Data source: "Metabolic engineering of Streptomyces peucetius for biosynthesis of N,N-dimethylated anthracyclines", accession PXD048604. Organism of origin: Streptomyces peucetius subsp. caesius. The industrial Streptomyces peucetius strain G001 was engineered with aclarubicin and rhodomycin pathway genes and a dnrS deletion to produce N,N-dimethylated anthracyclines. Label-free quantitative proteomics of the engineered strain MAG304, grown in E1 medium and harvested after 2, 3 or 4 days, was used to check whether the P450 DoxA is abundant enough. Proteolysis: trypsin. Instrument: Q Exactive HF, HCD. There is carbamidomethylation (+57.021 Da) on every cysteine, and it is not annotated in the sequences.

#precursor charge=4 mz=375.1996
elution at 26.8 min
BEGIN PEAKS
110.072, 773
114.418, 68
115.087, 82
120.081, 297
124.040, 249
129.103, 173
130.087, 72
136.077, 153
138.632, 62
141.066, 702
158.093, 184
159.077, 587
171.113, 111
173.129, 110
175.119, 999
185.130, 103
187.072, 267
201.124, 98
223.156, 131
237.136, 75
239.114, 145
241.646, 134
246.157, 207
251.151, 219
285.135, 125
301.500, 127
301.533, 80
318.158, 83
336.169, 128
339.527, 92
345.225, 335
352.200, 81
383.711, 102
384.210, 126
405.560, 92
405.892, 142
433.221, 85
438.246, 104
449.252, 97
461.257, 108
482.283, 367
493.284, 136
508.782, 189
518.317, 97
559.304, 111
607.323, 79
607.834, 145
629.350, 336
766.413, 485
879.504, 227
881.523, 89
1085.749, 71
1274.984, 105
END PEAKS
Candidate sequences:
1) GEPPTHLHFHVAR: very high
Calculated mass: 1496.7637 Da; Error: +3.7 ppm; Bond coverage: 11 of 12; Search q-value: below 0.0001; Protein match: Uncharacterized protein (OGH68_19295, A0ABY6IBS1); Position in protein: 77-89; Order not fixed by the main ion series: G1-E2
What each peak is:
m/z 175.12: y1
m/z 246.16: y2
m/z 345.23: y3
m/z 482.28: y4
m/z 241.65: y4++
m/z 629.35: y5
m/z 766.41: y6
m/z 383.71: y6++
m/z 879.50: y7
m/z 508.78: y8++
m/z 339.53: y8+++
m/z 559.30: y9++
m/z 607.83: y10++
m/z 405.56: y10+++
m/z 187.07: b2
m/z 158.09: y1-NH3
m/z 159.08: a2
m/z 171.11: internal VA
m/z 223.16: internal HL-CO
m/z 237.14: internal HV
m/z 239.11: internal TH
m/z 251.15: internal HL
m/z 285.14: internal HF
m/z 318.16: internal PTH-H2O
m/z 336.17: internal PTH
m/z 352.20: internal THL
m/z 433.22: internal PPTH
m/z 449.25: internal PTHL
m/z 110.07: immonium H
m/z 120.08: immonium F